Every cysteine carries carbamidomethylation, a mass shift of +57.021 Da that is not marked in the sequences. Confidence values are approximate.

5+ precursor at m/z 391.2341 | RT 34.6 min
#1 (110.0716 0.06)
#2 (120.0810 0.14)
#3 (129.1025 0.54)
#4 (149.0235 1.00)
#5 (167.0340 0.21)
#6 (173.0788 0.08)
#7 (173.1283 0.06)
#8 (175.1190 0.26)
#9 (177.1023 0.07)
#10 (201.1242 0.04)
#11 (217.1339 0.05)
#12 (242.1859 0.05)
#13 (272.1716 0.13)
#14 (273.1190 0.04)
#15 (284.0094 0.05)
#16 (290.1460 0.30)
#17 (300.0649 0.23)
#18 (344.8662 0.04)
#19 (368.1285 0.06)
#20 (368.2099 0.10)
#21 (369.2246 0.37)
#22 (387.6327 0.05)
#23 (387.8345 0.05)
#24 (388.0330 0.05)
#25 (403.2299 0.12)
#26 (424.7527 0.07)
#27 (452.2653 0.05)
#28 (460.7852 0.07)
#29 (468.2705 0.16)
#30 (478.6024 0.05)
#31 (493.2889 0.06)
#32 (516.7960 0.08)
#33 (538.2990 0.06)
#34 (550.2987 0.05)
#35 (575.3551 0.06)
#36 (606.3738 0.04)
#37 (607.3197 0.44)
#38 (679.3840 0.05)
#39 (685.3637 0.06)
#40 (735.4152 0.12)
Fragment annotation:
175.1190: y1 +R
290.1460: y2 +D
403.2299: y3 +L
550.2987: y4 +F
607.3197: y5 +G
735.4152: y6 +K
368.2099: y6²⁺
424.7527: y7²⁺ +L
468.2705: y8²⁺ +S
516.7960: y9²⁺ +P
344.8662: y9³⁺
242.1859: b2 +LK
606.3738: b5 +NLH
460.7852: b8²⁺ +KVS
273.1190: y2-NH3
387.6327: prec-H2O⁵⁺
173.1283: SL-CO internal
201.1242: SL internal
452.2653: HKVS internal
493.2889: KNLH internal
110.0716: imm. H
120.0810: imm. F
387.8345: prec-H2O⁵⁺+i
388.0330: prec-H2O⁵⁺+2i
Assignment: LKNLHKVSPSLKGFLDR (near certain)
Chemical formula: C89H150N26O23
Mass error: -1.3 ppm
Intensity explained: 45%
Cleavages seen: 11 of 16
Species: Homo sapiens
Precursor neutral mass: 1951.134 Da
Residues the ladder does not order: L1-K2, N3-H5, K6-S8

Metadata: organism=Homo sapiens. Enzyme: trypsin. Fragmentation: HCD.